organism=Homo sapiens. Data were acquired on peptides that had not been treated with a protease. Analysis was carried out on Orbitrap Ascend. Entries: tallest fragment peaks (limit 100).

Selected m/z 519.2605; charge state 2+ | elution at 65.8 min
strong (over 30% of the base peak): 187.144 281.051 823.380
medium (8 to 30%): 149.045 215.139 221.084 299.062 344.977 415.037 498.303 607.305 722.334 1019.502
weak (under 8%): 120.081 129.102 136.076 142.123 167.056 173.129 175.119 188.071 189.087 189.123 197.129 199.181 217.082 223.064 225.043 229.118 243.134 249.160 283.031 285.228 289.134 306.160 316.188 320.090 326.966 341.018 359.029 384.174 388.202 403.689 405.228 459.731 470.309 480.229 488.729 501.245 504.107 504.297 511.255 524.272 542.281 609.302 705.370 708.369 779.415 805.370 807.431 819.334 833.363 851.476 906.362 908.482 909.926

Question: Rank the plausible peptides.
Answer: TLTDCVVMR - 99%

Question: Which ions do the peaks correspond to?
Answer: {"823.380": "y7", "187.144": "a2", "722.334": "y6", "607.305": "y5", "215.139": "b2", "805.370": "y7-H2O", "405.228": "y3", "175.119": "y1", "504.297": "y4", "217.082": "TD internal", "459.731": "y8-H2O++", "197.129": "b2-H2O", "289.134": "y2-NH3", "316.188": "b3", "306.160": "y2", "189.087": "TD-CO internal", "388.202": "y3-NH3", "320.090": "TDC internal"}

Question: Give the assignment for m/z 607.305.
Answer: Assignment for m/z 607.305: y5, i.e. the last 5 residues (CVVMR), charge 1+.